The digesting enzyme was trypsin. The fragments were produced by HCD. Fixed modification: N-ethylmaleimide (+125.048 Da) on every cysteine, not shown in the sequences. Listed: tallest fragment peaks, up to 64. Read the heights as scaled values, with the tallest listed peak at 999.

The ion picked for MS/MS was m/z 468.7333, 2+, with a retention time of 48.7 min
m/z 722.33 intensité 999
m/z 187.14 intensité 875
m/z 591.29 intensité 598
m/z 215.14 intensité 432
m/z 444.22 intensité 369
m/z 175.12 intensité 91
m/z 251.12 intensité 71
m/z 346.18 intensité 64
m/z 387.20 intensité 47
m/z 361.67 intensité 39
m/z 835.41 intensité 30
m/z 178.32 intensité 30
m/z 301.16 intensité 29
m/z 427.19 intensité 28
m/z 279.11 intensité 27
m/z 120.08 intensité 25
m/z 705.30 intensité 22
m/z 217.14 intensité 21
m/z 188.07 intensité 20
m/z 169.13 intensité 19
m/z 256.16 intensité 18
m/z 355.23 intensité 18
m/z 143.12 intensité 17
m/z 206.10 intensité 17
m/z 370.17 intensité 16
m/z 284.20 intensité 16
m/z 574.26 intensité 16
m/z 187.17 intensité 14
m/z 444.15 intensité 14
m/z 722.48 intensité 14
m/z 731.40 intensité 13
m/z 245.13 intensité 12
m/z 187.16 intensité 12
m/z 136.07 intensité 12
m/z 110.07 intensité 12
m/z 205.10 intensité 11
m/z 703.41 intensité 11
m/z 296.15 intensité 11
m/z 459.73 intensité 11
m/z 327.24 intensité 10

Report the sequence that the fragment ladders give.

Neutral mass 935.452 Da (precursor m/z 468.7333, 2+).

From a start of water plus a proton (19.018), the y ions read from the C-terminal end:
y1 175.12: +156.10 = R
y3 387.20: +212.08 = a mass that would fit D + P
y4 444.22: +57.02 = G
y5 591.29: +147.07 = F
y6 722.33: +131.04 = M
y7 835.41: +113.08 = L/I
Step from the final y ion to the whole peptide (MH+): 101.05 = T

b series, read from the N-terminus, starting from a proton (1.007):
b2 215.14: +214.13 = a mass that would fit L/I + T
b3 346.18: +131.04 = M

Combined: TLMFG(212.08 Da)R. These steps give only the mass of each gap. I and L are not distinguished.

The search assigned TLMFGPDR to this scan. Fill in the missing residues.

The gap of 212.08 is PD, calculated 212.080.
Its calculated mass is 935.453 Da, and the precursor gives 935.452.

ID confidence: near certain
Annotated peaks:
y1 175.12
y3 387.20
y4 444.22
y5 591.29
y5^2 296.15
y6 722.33
y6^2 361.67
y7 835.41
b2 215.14
b3 346.18
y3-NH3 370.17
y4-NH3 427.19
y5-NH3 574.26
y6-NH3 705.30
a2 187.14
parent-H2O^2 459.73
int. FG 205.10
int. LM-CO 217.14
int. LM 245.13
int. MF-CO 251.12
int. MF 279.11
imm(F) 120.08